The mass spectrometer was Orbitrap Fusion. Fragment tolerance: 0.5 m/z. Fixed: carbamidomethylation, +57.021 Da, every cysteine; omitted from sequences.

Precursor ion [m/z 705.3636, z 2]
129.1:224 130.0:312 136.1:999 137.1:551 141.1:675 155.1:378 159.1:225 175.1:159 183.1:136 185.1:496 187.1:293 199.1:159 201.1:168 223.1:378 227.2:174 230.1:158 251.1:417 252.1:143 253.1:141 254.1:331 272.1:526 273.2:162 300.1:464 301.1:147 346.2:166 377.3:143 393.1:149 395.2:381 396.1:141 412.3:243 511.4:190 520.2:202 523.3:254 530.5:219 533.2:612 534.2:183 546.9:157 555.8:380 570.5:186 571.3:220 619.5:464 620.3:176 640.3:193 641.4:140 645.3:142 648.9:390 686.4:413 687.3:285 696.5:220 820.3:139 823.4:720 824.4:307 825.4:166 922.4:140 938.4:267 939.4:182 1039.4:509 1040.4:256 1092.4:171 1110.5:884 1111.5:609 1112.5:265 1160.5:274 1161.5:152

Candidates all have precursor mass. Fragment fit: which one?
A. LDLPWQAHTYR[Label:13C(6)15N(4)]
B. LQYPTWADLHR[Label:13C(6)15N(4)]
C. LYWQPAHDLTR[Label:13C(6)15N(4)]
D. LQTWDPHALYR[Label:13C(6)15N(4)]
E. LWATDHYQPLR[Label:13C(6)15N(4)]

Option E: LWATDHYQPLR[Label:13C(6)15N(4)]. Matched b and y ions stand at 4 for A, 2 for B, 2 for C, 3 for D and 14 for E.

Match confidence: firm, 99%
Ion assignments:
y1	185.1
y3	395.2
y4	523.3
y5	686.4
y6	823.4
y6++	412.3
y7	938.4
y8	1039.4
y8++	520.2
y9	1110.5
y9++	555.8
y10++	648.9
b2	300.1
y3-H2O	377.3
a2	272.1
parent-H2O++	696.5
immonium Y	136.1
immonium W	159.1
y3 isotope	396.1
y6 isotope	824.4
y7 isotope	939.4
y8 isotope	1040.4
y9 isotope	1111.5